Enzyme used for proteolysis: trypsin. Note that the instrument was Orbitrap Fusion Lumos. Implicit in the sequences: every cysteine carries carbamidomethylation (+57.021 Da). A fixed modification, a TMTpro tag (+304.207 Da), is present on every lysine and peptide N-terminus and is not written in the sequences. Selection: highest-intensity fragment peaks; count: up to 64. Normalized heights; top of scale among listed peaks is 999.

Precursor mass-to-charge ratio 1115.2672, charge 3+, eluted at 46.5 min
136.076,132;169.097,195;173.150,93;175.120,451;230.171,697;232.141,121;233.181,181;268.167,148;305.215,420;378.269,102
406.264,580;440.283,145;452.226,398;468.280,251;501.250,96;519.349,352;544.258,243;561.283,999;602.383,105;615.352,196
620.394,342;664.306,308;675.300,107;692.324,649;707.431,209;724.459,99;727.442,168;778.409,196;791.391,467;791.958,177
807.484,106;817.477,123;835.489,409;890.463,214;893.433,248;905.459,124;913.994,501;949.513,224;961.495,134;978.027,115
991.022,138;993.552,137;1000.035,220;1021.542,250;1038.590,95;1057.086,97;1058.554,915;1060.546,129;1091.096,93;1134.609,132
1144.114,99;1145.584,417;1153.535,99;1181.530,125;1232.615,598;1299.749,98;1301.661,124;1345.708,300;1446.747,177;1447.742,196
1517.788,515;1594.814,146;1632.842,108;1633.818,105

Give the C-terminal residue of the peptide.
Arginine, symbol R.

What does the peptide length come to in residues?
The peptide has 25 residues.

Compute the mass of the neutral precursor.
It comes to 3342.780 Da, via (m/z − 1.00728) × 3.

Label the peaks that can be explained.
175.120	y1 +R
232.141	y2 +G
561.283	y5 +PTM
692.324	y6 +M
791.391	y7 +V
890.463	y8 +V
961.495	y9 +A
1058.554	y10 +P
1145.584	y11 +S
1232.615	y12 +S
1345.708	y13 +L
1446.747	y14 +T
1517.788	y15 +A
406.264	b1 +T
519.349	b2 +I
620.394	b3 +T
707.431	b4 +S
835.489	b5 +Q
727.442	b7++ +WK
791.958	b8++ +E
913.994	b10++ +ED
949.513	b11++ +A
1000.035	b12++ +T
544.258	y5-NH3
675.300	y6-NH3
602.383	b3-H2O
817.477	b5-H2O
1091.096	b14-H2O++
1134.609	b15-H2O++
378.269	a1
169.097	int PA
268.167	int PAV
305.215	intact tag
1447.742	y14 13C

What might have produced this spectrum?
  TITSQWKEEDATLSSPAVVMPTMGR 90%

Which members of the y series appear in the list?
y1, y2, y5, y6, y7, y8, y9, y10, y11, y12, y13, y14 and y15.